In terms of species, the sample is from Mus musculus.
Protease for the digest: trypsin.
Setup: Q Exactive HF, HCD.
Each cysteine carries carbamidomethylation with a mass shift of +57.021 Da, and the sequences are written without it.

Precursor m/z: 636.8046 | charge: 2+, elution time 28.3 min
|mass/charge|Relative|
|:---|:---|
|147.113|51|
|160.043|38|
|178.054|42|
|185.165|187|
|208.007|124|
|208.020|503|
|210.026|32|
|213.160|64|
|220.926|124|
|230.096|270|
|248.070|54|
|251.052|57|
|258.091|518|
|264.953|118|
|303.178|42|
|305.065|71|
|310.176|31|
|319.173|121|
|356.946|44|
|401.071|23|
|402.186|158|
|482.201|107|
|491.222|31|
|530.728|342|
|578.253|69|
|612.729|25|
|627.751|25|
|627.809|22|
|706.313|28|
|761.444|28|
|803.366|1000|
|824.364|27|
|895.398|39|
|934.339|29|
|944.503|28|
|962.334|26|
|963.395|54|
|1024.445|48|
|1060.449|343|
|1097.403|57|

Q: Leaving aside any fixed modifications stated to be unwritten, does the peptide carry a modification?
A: The answer is no.

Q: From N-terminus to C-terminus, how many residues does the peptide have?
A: It has 12 residues.

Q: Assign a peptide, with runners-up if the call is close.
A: LVPCPQSGDSGR, 99%

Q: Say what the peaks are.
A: 185.165 = a2+ | 213.160 = b2+ | 230.096 = int PC-CO | 258.091 = int PC | 319.173 = y3+ | 402.186 = y8++ | 482.201 = y9++ | 491.222 = y5+ | 530.728 = y10++ | 578.253 = y6+ | 706.313 = y7+ | 803.366 = y8+ | 963.395 = y9+ | 1024.445 = b10-NH3+ | 1060.449 = y10+

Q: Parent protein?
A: Endothelin-3 (Edn3, P48299), residues 19 to 30.

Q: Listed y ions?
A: y3, y5, y6, y7, y8, y9 and y10.

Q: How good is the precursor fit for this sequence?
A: Using the theoretical m/z of 636.8037, one obtains an error of +1.4 ppm.